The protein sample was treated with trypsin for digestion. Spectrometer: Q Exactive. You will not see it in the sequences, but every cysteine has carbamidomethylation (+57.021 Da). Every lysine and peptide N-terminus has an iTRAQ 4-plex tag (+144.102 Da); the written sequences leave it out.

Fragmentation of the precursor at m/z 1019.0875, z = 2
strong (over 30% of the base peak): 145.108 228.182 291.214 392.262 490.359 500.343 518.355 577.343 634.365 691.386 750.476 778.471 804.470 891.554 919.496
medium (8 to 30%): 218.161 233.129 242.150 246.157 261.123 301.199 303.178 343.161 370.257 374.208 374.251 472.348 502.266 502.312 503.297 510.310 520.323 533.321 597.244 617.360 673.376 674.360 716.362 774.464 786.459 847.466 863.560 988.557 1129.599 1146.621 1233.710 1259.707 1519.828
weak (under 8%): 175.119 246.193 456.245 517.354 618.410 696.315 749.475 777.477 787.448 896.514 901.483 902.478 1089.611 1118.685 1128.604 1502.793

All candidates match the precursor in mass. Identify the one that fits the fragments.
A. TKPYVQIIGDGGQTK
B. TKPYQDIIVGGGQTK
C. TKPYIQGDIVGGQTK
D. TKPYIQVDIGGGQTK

The answer is TKPYIQVDIGGGQTK, option D. Matched b and y ions: 13 for A, 12 for B, 13 for C and 19 for D.

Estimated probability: 0.99
Marked peaks: 145.108 [intact tag]; 218.161 [a(1)]; 233.129 [internal PY-CO]; 242.150 [internal IQ]; 246.157 [b(1)]; 261.123 [internal PY]; 291.214 [y(1)]; 343.161 [internal QVD]; 370.257 [internal KP]; 374.208 [internal PYI]; 374.251 [y(2)-H2O]; 392.262 [y(2)]; 456.245 [internal IQVD]; 490.359 [a(2)]; 500.343 [b(2)-H2O]; 502.266 [internal PYIQ]; 502.312 [y(3)-H2O]; 503.297 [y(3)-NH3]; 518.355 [b(2)]; 520.323 [y(3)]; 533.321 [internal KPY]; 577.343 [y(4)]; 617.360 [b(8) 2+]; 634.365 [y(5)]; 673.376 [y(6)-H2O]; 674.360 [y(6)-NH3]; 691.386 [y(6)]; 716.362 [internal PYIQVD]; 750.476 [a(4)]; 778.471 [b(4)]; 786.459 [y(7)-H2O]; 787.448 [y(7)-NH3]; 804.470 [y(7)]; 863.560 [a(5)]; 891.554 [b(5)]; 896.514 [y(14) 2+]; 901.483 [y(8)-H2O]; 902.478 [y(8)-NH3]; 919.496 [y(8)]; 1118.685 [b(7)]; 1128.604 [y(10)-H2O]; 1129.599 [y(10)-NH3]; 1146.621 [y(10)]; 1233.710 [b(8)]; 1259.707 [y(11)]; 1502.793 [y(13)-NH3]; 1519.828 [y(13)]